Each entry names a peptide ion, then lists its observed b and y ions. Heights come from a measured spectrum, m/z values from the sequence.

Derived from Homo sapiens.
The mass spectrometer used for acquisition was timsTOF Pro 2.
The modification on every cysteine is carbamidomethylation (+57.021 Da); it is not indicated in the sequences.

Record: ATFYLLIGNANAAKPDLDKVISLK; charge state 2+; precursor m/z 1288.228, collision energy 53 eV
> 347.229(100) (y3)
> 460.313(28) (y4)
> 687.476(36) (y6)
> 709.392(36) (b6)
> 1127.667(81) (y10)
> 1448.790(61) (b14)
> 1660.869(92) (b16)

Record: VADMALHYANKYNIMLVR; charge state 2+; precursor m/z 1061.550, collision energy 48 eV
> 286.140(69) (b3)
> 488.217(100) (b5)
> 601.301(29) (b6)
> 738.360(14) (b7)
> 745.439(42) (y6)
> 901.424(45) (b8)
> 908.502(13) (y7)
> 1036.597(51) (y8)
> 1150.640(13) (y9)
> 1221.677(60) (y10)
> 1384.741(13) (y11)
> 1521.799(51) (y12)

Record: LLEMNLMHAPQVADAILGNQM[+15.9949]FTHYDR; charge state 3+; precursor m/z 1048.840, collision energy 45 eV
> 356.218(79) (b3)
> 590.268(28) (y4)
> 601.301(68) (b5)
> 639.820(69) (b11^2+)
> 642.775(40) (y10^2+)
> 714.385(25) (b6)
> 724.873(25) (b13^2+)
> 782.387(19) (b14^2+)
> 817.905(74) (b15^2+)
> 838.384(21) (y6)
> 884.410(51) (y15^2+)
> 985.420(10) (y7)
> 1046.500(9) (y18^2+)
> 1053.522(9) (b9)
> 1150.547(28) (y20^2+)
> 1150.575(11) (b10)
> 1154.068(47) (b21^2+)
> 1216.068(23) (y21^2+)
> 1227.521(22) (y9)
> 1284.543(10) (y10)
> 1397.627(100) (y11)
> 1485.701(24) (b26^2+)

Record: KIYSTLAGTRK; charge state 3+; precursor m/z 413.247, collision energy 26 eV
> 404.262(10) (y3)
> 405.250(38) (b3)
> 461.283(61) (y4)
> 532.320(100) (y5)
> 593.329(23) (b5)
> 645.404(32) (y6)
> 833.484(10) (y8)
> 834.472(75) (b8)

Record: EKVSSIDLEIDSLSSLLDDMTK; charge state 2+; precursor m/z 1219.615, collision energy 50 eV
> 444.245(100) (b4)
> 494.228(38) (y4)
> 644.361(100) (b6)
> 759.388(98) (b7)
> 872.472(23) (b8)
> 1001.515(75) (b9)
> 1009.487(64) (y9)
> 1209.603(25) (y11)
> 1324.630(43) (y12)
> 1429.742(43) (b13)
> 1437.714(28) (y13)
> 1566.757(92) (y14)

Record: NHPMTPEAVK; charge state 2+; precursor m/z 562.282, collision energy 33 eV
> 246.181(13) (y2)
> 252.109(38) (b2)
> 317.218(15) (y3)
> 349.162(9) (b3)
> 446.261(7) (y4)
> 480.202(12) (b4)
> 543.314(100) (y5)
> 581.250(7) (b5)
> 644.361(8) (y6)
> 775.402(15) (y7)
> 807.345(4) (b7)
> 872.455(34) (y8)
> 878.383(3) (b8)

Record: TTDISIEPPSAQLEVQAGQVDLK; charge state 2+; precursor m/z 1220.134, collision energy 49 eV
> 260.197(55) (y2)
> 318.130(23) (b3)
> 431.214(75) (b4)
> 474.292(17) (y4)
> 518.246(17) (b5)
> 602.351(100) (y5)
> 631.330(17) (b6)
> 659.372(42) (y6)
> 730.409(63) (y7)
> 760.372(87) (b7)
> 858.468(38) (y8)
> 954.478(22) (b9)
> 957.536(53) (y9)
> 1086.579(35) (y10)
> 1199.663(62) (y11)
> 1240.606(80) (b12)
> 1327.722(65) (y12)
> 1353.690(62) (b13)
> 1582.844(18) (y15)
> 1679.896(22) (y16)

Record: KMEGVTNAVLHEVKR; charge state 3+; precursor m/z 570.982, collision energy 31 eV
> 303.214(33) (y2)
> 334.696(100) (y5^2+)
> 391.238(24) (y6^2+)
> 402.282(74) (y3)
> 465.739(87) (b9^2+)
> 476.290(39) (y8^2+)
> 531.325(62) (y4)
> 583.836(61) (y10^2+)
> 646.323(24) (b6)
> 661.881(46) (y12^2+)
> 668.384(83) (y5)
> 760.366(14) (b7)
> 781.468(50) (y6)
> 831.403(26) (b8)
> 880.536(54) (y7)
> 951.573(24) (y8)
> 1065.616(11) (y9)
> 1166.664(34) (y10)
> 1322.754(25) (y12)

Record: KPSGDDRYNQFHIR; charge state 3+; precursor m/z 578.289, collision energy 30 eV
> 425.262(56) (y3)
> 485.235(12) (b5)
> 517.239(45) (b9^2+)
> 567.302(31) (y8^2+)
> 572.330(52) (y4)
> 600.262(60) (b6)
> 624.815(68) (y9^2+)
> 700.389(47) (y5)
> 710.839(33) (y11^2+)
> 754.355(100) (y12^2+)
> 779.873(25) (b13^2+)
> 802.882(76) (y13^2+)
> 814.432(29) (y6)
> 977.495(47) (y7)
> 1033.470(12) (b9)

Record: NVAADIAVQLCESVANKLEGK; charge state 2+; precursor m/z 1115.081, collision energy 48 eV
> 285.156(15) (b3)
> 333.177(9) (y3)
> 356.193(85) (b4)
> 471.220(45) (b5)
> 584.304(60) (b6)
> 655.341(12) (b7)
> 754.409(20) (b8)
> 858.504(13) (y8)
> 882.468(100) (b9)
> 995.552(9) (b10)
> 1347.694(9) (y12)
> 1475.752(21) (y13)
> 1574.821(12) (y14)

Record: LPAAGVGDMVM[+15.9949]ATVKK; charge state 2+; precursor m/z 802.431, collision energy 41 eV
> 211.144(100) (b2)
> 275.208(88) (y2)
> 282.181(55) (b3)
> 353.218(36) (b4)
> 374.276(14) (y3)
> 410.240(53) (b5)
> 475.324(12) (y4)
> 509.308(96) (b6)
> 546.361(57) (y5)
> 566.330(30) (b7)
> 693.396(88) (y6)
> 792.465(69) (y7)
> 812.397(12) (b9)
> 911.466(16) (b10)
> 923.505(29) (y8)
> 1095.554(39) (y10)
> 1129.538(27) (b12)
> 1230.586(34) (b13)
> 1251.644(14) (y12)
> 1322.681(60) (y13)

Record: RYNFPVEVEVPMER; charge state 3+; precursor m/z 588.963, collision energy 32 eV
> 266.631(39) (y4^2+)
> 304.162(9) (y2)
> 339.672(48) (b5^2+)
> 434.215(58) (b3)
> 435.202(22) (y3)
> 453.727(20) (b7^2+)
> 532.255(59) (y4)
> 581.283(100) (b4)
> 631.323(47) (y5)
> 760.366(51) (y6)
> 777.404(24) (b6)
> 859.434(31) (y7)
> 906.447(49) (b7)
> 988.477(34) (y8)
> 1005.515(33) (b8)
> 1087.545(41) (y9)
> 1134.558(29) (b9)

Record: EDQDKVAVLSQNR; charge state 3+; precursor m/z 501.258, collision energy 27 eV
> 373.135(16) (b3)
> 417.220(76) (y3)
> 499.761(42) (b9^2+)
> 504.252(90) (y4)
> 543.277(30) (b10^2+)
> 565.320(32) (y10^2+)
> 616.257(7) (b5)
> 617.337(100) (y5)
> 629.349(46) (y11^2+)
> 715.326(17) (b6)
> 716.405(33) (y6)
> 786.363(29) (b7)
> 787.442(32) (y7)
> 886.510(14) (y8)